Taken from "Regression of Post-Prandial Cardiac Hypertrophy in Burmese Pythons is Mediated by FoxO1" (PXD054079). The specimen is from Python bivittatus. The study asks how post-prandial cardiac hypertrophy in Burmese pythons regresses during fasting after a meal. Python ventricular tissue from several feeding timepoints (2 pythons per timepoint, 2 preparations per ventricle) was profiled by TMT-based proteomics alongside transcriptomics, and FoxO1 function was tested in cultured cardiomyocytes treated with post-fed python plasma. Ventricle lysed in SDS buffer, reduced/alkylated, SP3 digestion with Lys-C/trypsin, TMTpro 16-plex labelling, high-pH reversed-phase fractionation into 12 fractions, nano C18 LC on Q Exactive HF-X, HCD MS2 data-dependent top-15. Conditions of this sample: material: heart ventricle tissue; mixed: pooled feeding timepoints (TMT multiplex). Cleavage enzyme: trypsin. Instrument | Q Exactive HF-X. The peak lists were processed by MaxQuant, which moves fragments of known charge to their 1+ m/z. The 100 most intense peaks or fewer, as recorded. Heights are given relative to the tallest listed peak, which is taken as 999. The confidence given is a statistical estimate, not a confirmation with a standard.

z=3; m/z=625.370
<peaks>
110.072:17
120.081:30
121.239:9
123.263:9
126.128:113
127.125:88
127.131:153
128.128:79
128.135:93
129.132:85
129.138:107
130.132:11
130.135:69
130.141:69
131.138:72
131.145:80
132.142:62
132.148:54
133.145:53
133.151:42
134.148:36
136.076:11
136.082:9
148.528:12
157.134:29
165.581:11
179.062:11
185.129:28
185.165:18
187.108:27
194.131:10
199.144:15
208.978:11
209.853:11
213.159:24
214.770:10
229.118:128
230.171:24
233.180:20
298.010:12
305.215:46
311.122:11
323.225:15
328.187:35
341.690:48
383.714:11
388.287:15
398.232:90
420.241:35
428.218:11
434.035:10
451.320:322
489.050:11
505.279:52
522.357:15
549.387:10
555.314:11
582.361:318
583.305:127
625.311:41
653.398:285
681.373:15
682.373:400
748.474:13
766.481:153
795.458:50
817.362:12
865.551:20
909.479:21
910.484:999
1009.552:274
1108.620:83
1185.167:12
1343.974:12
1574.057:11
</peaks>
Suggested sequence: [TMTpro]-DYVLDVVLAMK[TMTpro]
ID confidence: 0.99
Runners-up: none
PTMs: a TMTpro tag on the N-terminus and a TMTpro tag on K11
Formula: C74[13C]14H146N14[15N]4O23S
Calculated monoisotopic mass: 1873.0880 Da
Species: Python bivittatus
Precursor neutral mass: 1873.088 Da
Order not shown by the fragments: none
Fragment assignments: tag reporter 126.13, tag reporter 127.13, tag reporter 127.13, tag reporter 128.13, tag reporter 128.14, tag reporter 129.13, tag reporter 129.14, tag reporter 130.13, tag reporter 130.14, tag reporter 130.14, tag reporter 131.14, tag reporter 131.15, tag reporter 132.14, tag reporter 132.15, tag reporter 133.15, tag reporter 133.15, tag reporter 134.15, immonium Y 136.08, int. LA-CO 157.13, int. LA 185.13, int. VL-CO 185.17, int. VV 199.14, int. VL 213.16, int. LD 229.12, intact tag 305.22, int. VLD 328.19, b1 420.24, y1 451.32, a2 555.31, y2 582.36, b2 583.31, y3 653.40, b3 682.37, y4-H2O 748.47, y4 766.48, b4 795.46, y5 865.55, b5 910.48, b6 1009.55, b7 1108.62